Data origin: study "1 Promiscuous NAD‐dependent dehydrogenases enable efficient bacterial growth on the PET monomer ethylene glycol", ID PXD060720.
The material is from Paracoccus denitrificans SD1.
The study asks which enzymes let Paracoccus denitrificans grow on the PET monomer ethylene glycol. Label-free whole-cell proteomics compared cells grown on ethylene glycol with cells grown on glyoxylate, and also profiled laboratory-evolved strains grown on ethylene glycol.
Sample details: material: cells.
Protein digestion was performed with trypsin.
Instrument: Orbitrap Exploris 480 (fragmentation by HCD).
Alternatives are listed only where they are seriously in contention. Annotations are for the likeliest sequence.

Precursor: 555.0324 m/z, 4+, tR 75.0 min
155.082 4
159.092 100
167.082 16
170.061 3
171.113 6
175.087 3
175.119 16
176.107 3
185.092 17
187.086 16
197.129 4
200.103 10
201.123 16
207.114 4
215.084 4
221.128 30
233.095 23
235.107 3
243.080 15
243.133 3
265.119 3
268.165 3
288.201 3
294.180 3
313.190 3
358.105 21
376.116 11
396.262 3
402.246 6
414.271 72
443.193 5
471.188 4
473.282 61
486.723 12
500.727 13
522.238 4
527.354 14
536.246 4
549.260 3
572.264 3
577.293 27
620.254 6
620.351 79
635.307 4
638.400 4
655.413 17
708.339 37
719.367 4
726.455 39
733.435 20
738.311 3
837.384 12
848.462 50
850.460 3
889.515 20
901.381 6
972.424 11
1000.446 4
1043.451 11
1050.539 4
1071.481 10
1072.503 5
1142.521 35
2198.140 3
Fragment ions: 414.271 y4, 527.354 y5 +I, 655.413 y6 +Q, 726.455 y7 +A, 889.515 y8 +Y, 171.113 b2 +VA, 837.384 b8, 1000.446 b9 +Y, 500.727 b9(2+), 1071.481 b10 +A, 536.246 b10(2+), 1142.521 b11 +A, 396.262 y4-H2O, 268.165 internal IPG, 159.092 immonium W
Top hit: VAAQHSQDYAAWYAQIPGLK
ID confidence: high, 99%
Modifications: none
Elemental formula: C102H149N27O29
Backbone bonds with an ion: 10 of 19
Source protein: Pyruvate dehydrogenase E1 component subunit beta (Pden_3891, A1B8W3)
Taxon: Paracoccus denitrificans
Precursor neutral mass: 2216.100 Da
Order taken from the database: V1-A2, A3-D8, P17-K20